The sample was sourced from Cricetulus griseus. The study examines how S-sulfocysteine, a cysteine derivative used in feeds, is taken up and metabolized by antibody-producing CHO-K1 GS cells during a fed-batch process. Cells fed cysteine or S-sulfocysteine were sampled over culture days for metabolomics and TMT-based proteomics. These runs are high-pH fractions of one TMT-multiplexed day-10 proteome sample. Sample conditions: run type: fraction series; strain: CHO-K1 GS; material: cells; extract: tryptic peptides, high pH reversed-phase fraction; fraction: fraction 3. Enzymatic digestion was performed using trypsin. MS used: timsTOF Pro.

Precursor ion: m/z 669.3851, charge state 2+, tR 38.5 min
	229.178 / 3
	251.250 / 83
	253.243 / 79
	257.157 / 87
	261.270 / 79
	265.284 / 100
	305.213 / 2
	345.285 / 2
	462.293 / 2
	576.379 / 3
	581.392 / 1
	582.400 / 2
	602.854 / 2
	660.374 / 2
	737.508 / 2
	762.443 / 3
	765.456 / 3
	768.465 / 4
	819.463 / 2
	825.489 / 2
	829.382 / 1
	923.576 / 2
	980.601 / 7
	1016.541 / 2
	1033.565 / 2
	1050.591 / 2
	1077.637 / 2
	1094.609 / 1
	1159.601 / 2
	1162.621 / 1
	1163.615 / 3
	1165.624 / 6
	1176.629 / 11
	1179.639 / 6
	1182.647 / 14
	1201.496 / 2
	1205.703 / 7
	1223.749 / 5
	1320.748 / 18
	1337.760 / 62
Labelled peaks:
737.51: b1
923.58: b3
980.60: b4
1077.64: b5
1205.70: b6
660.37: precursor-H2O++
1337.76: precursor
305.21: whole tag
Matches:
#1 [TMTpro]-K[TMTpro]GEGPQN - medium